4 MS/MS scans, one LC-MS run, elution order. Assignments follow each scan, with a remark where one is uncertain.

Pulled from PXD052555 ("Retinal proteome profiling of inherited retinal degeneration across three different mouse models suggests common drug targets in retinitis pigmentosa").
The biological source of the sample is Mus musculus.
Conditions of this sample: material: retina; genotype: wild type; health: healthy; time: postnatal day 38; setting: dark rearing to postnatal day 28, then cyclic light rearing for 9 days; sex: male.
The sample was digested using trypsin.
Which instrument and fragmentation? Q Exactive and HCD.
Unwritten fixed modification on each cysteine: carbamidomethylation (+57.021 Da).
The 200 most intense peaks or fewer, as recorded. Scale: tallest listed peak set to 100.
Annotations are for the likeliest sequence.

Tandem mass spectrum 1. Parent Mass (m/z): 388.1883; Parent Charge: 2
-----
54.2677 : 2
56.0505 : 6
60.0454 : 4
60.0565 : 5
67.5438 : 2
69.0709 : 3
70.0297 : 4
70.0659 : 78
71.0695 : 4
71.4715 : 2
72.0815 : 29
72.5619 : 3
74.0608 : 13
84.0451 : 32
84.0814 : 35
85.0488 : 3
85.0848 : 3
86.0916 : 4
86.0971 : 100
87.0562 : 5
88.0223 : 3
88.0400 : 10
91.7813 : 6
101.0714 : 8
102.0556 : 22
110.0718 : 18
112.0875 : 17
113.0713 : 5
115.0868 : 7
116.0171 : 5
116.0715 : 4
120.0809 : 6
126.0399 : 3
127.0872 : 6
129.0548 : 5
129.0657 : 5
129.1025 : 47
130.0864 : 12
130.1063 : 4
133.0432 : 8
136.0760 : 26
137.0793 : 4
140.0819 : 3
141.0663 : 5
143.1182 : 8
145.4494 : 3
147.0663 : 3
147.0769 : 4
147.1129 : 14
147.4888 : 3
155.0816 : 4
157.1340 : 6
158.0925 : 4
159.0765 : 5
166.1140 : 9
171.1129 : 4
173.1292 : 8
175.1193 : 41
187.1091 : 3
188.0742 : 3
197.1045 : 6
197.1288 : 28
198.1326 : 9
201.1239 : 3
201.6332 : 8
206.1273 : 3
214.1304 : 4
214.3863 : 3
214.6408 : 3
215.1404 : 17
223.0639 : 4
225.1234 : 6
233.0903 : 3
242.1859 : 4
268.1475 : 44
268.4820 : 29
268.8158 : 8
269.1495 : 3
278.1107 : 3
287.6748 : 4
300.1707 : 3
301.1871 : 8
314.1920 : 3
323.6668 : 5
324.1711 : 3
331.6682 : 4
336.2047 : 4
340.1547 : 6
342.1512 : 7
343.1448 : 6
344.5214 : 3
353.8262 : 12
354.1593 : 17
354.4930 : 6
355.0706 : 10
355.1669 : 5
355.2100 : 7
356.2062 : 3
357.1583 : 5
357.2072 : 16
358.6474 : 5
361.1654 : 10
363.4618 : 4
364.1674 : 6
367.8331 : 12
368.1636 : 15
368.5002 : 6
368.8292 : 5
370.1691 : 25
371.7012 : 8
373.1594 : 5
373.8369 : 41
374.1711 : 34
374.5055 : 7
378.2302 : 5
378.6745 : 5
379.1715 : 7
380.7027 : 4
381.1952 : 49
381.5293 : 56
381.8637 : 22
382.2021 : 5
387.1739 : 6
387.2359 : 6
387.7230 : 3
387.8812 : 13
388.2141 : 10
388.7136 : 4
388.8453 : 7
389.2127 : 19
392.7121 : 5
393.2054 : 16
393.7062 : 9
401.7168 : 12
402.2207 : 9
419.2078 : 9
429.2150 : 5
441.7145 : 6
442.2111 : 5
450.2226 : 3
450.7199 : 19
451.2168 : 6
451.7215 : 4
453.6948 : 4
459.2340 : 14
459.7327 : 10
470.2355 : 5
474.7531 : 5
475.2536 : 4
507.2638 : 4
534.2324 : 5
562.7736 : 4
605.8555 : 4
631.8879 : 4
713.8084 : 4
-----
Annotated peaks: no ion series assigned
First choice: none found

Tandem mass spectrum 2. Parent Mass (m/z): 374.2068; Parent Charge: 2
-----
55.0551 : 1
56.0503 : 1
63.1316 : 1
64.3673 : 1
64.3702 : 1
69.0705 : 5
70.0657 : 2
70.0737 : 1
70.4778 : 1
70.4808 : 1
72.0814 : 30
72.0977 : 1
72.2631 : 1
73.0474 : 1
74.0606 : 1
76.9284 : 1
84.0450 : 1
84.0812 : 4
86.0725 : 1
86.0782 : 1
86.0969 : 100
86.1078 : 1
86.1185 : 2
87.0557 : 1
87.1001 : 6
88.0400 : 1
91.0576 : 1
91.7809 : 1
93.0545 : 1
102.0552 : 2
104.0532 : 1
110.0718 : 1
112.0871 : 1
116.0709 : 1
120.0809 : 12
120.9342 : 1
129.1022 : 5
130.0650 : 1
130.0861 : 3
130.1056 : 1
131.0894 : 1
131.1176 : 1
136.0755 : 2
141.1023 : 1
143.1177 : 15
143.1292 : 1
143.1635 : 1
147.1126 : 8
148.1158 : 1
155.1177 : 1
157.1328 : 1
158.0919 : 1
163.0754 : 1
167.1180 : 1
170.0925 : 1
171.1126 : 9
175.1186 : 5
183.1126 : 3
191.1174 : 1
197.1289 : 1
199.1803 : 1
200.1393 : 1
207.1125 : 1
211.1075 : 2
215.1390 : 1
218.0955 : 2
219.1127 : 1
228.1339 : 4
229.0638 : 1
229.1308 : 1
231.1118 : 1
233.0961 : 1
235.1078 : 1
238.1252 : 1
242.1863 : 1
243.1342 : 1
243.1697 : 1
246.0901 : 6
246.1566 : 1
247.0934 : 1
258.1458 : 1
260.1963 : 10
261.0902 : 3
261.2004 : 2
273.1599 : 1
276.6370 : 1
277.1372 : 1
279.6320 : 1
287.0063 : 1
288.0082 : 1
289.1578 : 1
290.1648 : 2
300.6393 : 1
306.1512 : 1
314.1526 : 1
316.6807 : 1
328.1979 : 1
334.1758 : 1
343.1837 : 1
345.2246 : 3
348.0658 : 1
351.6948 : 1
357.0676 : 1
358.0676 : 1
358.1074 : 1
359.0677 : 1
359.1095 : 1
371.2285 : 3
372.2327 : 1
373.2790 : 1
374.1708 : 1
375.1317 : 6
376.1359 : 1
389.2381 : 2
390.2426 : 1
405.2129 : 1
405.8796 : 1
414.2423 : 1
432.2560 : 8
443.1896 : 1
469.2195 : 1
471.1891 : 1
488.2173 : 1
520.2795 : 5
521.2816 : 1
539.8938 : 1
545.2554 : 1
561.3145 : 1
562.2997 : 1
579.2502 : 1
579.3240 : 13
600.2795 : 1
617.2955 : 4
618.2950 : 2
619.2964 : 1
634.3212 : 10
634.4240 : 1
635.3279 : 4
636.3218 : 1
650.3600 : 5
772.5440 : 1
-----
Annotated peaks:
mz,ion
84.0812,imm K-NH3
86.0969,imm L/I
88.0400,imm D
104.0532,imm M
129.1022,y1-H2O
130.0861,y1-NH3
130.1056,y1-H2O isotope
131.0894,y1-NH3 isotope
143.1177,a2
147.1126,y1
148.1158,y1 isotope
171.1126,b2
242.1863,y2-H2O
243.1697,y2-NH3
258.1458,a3
260.1963,y2
261.2004,y2 isotope
289.1578,y5^2
375.1317,int. GDAM
376.1359,int. GDAM isotope
488.2173,b5
617.2955,y6-NH3
618.2950,y6-NH3 isotope
619.2964,y6-NH3 2nd isotope
634.3212,y6
635.3279,y6 isotope
First choice: LGDAMLK 0.60

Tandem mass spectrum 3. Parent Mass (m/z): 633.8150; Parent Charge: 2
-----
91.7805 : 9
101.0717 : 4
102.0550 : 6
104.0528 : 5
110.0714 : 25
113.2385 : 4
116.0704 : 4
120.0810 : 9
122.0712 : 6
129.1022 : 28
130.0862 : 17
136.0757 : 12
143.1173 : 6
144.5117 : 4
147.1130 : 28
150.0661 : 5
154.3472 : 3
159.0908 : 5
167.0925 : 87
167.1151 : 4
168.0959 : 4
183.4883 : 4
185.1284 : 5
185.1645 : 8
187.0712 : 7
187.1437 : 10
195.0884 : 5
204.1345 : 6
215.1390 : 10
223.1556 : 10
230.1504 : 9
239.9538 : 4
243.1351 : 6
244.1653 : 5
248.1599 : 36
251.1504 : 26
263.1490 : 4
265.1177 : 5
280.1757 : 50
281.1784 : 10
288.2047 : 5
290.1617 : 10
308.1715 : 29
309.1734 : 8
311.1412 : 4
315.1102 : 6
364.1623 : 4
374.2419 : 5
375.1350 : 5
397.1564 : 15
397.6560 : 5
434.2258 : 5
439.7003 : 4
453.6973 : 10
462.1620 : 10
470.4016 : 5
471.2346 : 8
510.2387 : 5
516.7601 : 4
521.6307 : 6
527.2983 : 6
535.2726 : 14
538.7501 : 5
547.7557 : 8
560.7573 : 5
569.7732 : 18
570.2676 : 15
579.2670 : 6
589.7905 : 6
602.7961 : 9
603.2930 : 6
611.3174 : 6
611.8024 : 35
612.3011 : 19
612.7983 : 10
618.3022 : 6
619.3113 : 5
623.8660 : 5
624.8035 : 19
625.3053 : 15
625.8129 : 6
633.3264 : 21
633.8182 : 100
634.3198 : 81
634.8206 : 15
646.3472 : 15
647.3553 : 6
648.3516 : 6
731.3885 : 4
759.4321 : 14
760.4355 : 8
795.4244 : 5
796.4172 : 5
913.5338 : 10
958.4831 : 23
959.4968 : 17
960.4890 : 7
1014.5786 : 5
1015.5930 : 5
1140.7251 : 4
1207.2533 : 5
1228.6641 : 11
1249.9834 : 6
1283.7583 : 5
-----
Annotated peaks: no ion series assigned
First choice: none found

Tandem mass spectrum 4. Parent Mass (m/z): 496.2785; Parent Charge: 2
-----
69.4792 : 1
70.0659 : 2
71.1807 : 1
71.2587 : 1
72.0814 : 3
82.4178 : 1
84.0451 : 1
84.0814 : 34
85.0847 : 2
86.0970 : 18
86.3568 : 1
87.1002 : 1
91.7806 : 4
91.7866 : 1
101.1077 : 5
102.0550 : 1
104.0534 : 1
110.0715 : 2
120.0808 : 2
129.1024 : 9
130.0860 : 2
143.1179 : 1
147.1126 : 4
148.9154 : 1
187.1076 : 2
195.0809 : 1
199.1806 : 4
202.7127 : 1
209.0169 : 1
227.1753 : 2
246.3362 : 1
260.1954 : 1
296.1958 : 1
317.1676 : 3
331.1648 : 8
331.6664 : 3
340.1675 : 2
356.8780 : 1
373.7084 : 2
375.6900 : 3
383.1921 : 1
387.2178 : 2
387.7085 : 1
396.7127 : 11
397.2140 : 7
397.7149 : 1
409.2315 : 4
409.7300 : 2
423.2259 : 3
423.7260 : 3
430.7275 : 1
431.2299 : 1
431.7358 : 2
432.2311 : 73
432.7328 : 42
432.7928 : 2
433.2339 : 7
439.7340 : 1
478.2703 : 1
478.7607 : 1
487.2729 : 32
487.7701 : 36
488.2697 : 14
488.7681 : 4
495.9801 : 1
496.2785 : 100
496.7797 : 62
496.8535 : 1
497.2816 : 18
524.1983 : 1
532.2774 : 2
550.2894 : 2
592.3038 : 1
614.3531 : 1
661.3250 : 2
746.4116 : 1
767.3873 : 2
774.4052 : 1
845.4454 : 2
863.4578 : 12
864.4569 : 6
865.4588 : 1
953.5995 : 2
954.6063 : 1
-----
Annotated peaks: no ion series assigned
First choice: unassigned